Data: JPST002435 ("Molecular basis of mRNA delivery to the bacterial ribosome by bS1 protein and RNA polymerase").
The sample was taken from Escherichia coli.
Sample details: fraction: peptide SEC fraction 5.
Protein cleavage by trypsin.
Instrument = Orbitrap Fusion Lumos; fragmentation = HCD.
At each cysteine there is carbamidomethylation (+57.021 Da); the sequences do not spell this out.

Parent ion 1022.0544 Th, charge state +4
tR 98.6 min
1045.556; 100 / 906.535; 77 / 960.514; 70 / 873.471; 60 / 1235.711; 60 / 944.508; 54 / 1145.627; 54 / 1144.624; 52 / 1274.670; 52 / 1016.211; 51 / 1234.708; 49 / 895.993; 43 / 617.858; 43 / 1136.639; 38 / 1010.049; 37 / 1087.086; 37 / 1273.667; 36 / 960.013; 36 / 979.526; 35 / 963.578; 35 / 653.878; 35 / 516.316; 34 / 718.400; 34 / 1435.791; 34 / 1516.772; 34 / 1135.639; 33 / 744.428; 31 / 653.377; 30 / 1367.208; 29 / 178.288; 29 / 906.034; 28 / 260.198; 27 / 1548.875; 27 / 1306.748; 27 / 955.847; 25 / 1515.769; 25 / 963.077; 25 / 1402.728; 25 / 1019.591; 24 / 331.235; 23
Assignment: NVSVNEPFFQGHFPGKPIFPGVLILEAMAQATGILAFK
Probability correct: 0.60
Matched peaks:
  1019.59 y_10
  1234.71 y_24-NH3²⁺